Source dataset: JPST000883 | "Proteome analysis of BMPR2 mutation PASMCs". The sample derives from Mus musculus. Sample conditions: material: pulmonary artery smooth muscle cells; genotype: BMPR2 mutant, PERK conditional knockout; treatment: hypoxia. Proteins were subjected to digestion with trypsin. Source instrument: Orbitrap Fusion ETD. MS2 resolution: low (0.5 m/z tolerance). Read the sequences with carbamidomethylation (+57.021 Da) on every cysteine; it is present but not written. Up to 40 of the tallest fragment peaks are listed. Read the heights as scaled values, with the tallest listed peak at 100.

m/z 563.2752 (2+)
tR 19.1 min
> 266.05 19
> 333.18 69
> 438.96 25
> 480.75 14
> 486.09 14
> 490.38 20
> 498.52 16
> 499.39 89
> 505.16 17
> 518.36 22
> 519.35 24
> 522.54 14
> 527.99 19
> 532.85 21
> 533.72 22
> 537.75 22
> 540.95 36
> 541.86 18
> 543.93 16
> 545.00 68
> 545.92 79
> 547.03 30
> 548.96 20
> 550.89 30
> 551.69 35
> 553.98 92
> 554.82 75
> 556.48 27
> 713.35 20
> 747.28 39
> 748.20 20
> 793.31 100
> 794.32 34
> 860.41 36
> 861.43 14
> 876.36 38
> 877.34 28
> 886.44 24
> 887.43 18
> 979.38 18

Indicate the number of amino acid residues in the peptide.
Number of residues: 10.

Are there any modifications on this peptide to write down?
None to report.

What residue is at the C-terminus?
Lysine, K.

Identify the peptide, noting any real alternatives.
AGHLNANDWK (99%)

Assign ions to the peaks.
{"b3": 266.05, "y2": 333.18, "b9^2+ or y8-H2O^2+": 490.38, "y8^2+": 499.39, "y9^2+": 527.99, "parent-H2O^2+": 553.98, "y6": 747.28, "y6 13C": 748.20, "b8": 793.31, "b8 13C": 794.32, "y7": 860.41, "y7 13C": 861.43, "b9": 979.38}

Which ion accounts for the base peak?
The ion b8 accounts for m/z 793.31: the first 8 residues (AGHLNAND), charge 1+.

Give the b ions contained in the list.
b3, b8 and b9.

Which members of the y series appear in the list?
y2, y6, y7, y8 and y9.

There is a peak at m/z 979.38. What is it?
At m/z 979.38: b9, corresponding to the first 9 residues (AGHLNANDW), charge 1+.